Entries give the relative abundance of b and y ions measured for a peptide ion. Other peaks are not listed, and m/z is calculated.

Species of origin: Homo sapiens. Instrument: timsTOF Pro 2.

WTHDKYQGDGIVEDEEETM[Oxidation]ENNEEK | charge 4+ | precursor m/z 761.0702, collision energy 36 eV
m/z=276.155 | relInt=100 | ann=y2
m/z=405.198 | relInt=24 | ann=y3
m/z=425.193 | relInt=28 | ann=b3
m/z=455.185 | relInt=53 | ann=y7²⁺
m/z=505.708 | relInt=44 | ann=y8²⁺
m/z=519.241 | relInt=35 | ann=y4
m/z=566.246 | relInt=41 | ann=b9²⁺
m/z=570.230 | relInt=37 | ann=y9²⁺
m/z=594.757 | relInt=39 | ann=b10²⁺
m/z=633.284 | relInt=40 | ann=y5
m/z=651.299 | relInt=89 | ann=b11²⁺
m/z=668.315 | relInt=17 | ann=b5
m/z=700.833 | relInt=54 | ann=b12²⁺
m/z=756.786 | relInt=28 | ann=y12²⁺
m/z=762.326 | relInt=58 | ann=y6
m/z=765.355 | relInt=74 | ann=b13²⁺
m/z=821.307 | relInt=32 | ann=y13²⁺
m/z=822.868 | relInt=50 | ann=b14²⁺
m/z=831.378 | relInt=17 | ann=b6
m/z=887.389 | relInt=26 | ann=b15²⁺
m/z=909.362 | relInt=27 | ann=y7
m/z=951.911 | relInt=36 | ann=b16²⁺
m/z=959.437 | relInt=29 | ann=b7
m/z=1010.410 | relInt=29 | ann=y8
m/z=1016.432 | relInt=18 | ann=b17²⁺
m/z=1131.485 | relInt=21 | ann=b9
m/z=1139.452 | relInt=30 | ann=y9
m/z=1140.474 | relInt=21 | ann=b19²⁺
m/z=1188.507 | relInt=13 | ann=b10
m/z=1268.495 | relInt=27 | ann=y10
m/z=1377.570 | relInt=11 | ann=y23²⁺
m/z=1400.659 | relInt=3 | ann=b12
m/z=1512.564 | relInt=15 | ann=y12

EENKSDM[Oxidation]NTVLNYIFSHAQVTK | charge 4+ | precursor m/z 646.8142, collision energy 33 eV
m/z=248.160 | relInt=18 | ann=y2
m/z=251.119 | relInt=49 | ann=b4²⁺
m/z=342.195 | relInt=66 | ann=y6²⁺
m/z=347.229 | relInt=14 | ann=y3
m/z=425.666 | relInt=69 | ann=b7²⁺
m/z=459.246 | relInt=55 | ann=y8²⁺
m/z=475.287 | relInt=31 | ann=y4
m/z=482.687 | relInt=70 | ann=b8²⁺
m/z=501.230 | relInt=57 | ann=b4
m/z=515.788 | relInt=48 | ann=y9²⁺
m/z=533.211 | relInt=48 | ann=b9²⁺
m/z=546.325 | relInt=38 | ann=y5
m/z=588.262 | relInt=77 | ann=b5
m/z=597.319 | relInt=94 | ann=y10²⁺
m/z=654.341 | relInt=85 | ann=y11²⁺
m/z=683.383 | relInt=88 | ann=y6
m/z=696.309 | relInt=61 | ann=b12²⁺
m/z=703.289 | relInt=33 | ann=b6
m/z=710.883 | relInt=71 | ann=y12²⁺
m/z=760.417 | relInt=46 | ann=y13²⁺
m/z=770.416 | relInt=100 | ann=y7
m/z=777.841 | relInt=67 | ann=b13²⁺
m/z=810.941 | relInt=42 | ann=y14²⁺
m/z=850.325 | relInt=29 | ann=b7
m/z=867.962 | relInt=43 | ann=y15²⁺
m/z=917.484 | relInt=83 | ann=y8
m/z=941.480 | relInt=40 | ann=y16²⁺
m/z=964.368 | relInt=40 | ann=b8
m/z=1030.568 | relInt=45 | ann=y9
m/z=1042.510 | relInt=53 | ann=y18²⁺
m/z=1065.415 | relInt=21 | ann=b9
m/z=1193.631 | relInt=40 | ann=y10
m/z=1307.674 | relInt=31 | ann=y11

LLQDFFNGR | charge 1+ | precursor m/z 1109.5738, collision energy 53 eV
m/z=355.234 | relInt=75 | ann=b3
m/z=617.329 | relInt=54 | ann=b5
m/z=640.320 | relInt=100 | ann=y5
m/z=878.441 | relInt=73 | ann=b7
m/z=996.490 | relInt=33 | ann=y8

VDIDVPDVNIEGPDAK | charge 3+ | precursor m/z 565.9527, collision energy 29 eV
m/z=443.214 | relInt=44 | ann=b4
m/z=487.251 | relInt=53 | ann=y5
m/z=542.282 | relInt=45 | ann=b5
m/z=577.788 | relInt=21 | ann=y11²⁺
m/z=616.294 | relInt=100 | ann=y6
m/z=627.322 | relInt=51 | ann=y12²⁺
m/z=729.378 | relInt=21 | ann=y7
m/z=754.362 | relInt=62 | ann=b7
m/z=843.421 | relInt=48 | ann=y8
m/z=853.430 | relInt=14 | ann=b8
m/z=967.473 | relInt=33 | ann=b9
m/z=1154.569 | relInt=42 | ann=y11
m/z=1253.637 | relInt=23 | ann=y12

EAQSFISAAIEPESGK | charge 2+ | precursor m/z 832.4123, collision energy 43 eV
m/z=291.166 | relInt=26 | ann=y3
m/z=329.146 | relInt=30 | ann=b3
m/z=416.178 | relInt=7 | ann=b4
m/z=420.209 | relInt=29 | ann=y4
m/z=517.262 | relInt=100 | ann=y5
m/z=563.246 | relInt=34 | ann=b5
m/z=646.304 | relInt=29 | ann=y6
m/z=676.330 | relInt=35 | ann=b6
m/z=759.388 | relInt=16 | ann=y7
m/z=763.362 | relInt=24 | ann=b7
m/z=830.425 | relInt=24 | ann=y8
m/z=834.399 | relInt=22 | ann=b8
m/z=901.463 | relInt=22 | ann=y9
m/z=905.436 | relInt=30 | ann=b9
m/z=988.495 | relInt=96 | ann=y10
m/z=1101.579 | relInt=17 | ann=y11
m/z=1248.647 | relInt=22 | ann=y12
m/z=1335.679 | relInt=11 | ann=y13

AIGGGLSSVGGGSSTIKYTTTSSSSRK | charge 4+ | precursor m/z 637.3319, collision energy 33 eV
m/z=299.171 | relInt=59 | ann=b4
m/z=356.193 | relInt=60 | ann=b5
m/z=469.277 | relInt=100 | ann=b6
m/z=477.278 | relInt=54 | ann=y4
m/z=556.309 | relInt=69 | ann=b7
m/z=623.325 | relInt=68 | ann=y11²⁺
m/z=651.342 | relInt=54 | ann=y6
m/z=730.391 | relInt=47 | ann=y13²⁺
m/z=773.907 | relInt=65 | ann=y14²⁺
m/z=817.423 | relInt=49 | ann=y15²⁺
m/z=847.441 | relInt=31 | ann=b19²⁺
m/z=856.452 | relInt=23 | ann=b11
m/z=874.445 | relInt=100 | ann=y17²⁺
m/z=902.955 | relInt=55 | ann=y18²⁺
m/z=954.485 | relInt=40 | ann=y9
m/z=996.006 | relInt=60 | ann=y20²⁺
m/z=1000.506 | relInt=44 | ann=b13
m/z=1039.522 | relInt=65 | ann=y21²⁺
m/z=1245.643 | relInt=40 | ann=y11

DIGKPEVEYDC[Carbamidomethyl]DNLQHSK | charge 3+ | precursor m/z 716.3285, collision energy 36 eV
m/z=363.698 | relInt=100 | ann=y6²⁺
m/z=499.262 | relInt=55 | ann=y4
m/z=501.227 | relInt=71 | ann=y8²⁺
m/z=558.741 | relInt=76 | ann=y9²⁺
m/z=612.346 | relInt=86 | ann=y5
m/z=640.272 | relInt=83 | ann=y10²⁺
m/z=640.330 | relInt=10 | ann=b6
m/z=711.298 | relInt=61 | ann=b12²⁺
m/z=726.389 | relInt=73 | ann=y6
m/z=739.398 | relInt=41 | ann=b7
m/z=754.328 | relInt=71 | ann=y12²⁺
m/z=841.416 | relInt=60 | ann=y7
m/z=867.375 | relInt=51 | ann=y14²⁺
m/z=868.441 | relInt=78 | ann=b8
m/z=931.423 | relInt=57 | ann=y15²⁺
m/z=959.934 | relInt=67 | ann=y16²⁺
m/z=1001.447 | relInt=29 | ann=y8
m/z=1116.474 | relInt=37 | ann=y9
m/z=1507.648 | relInt=20 | ann=y12
m/z=1535.632 | relInt=19 | ann=b13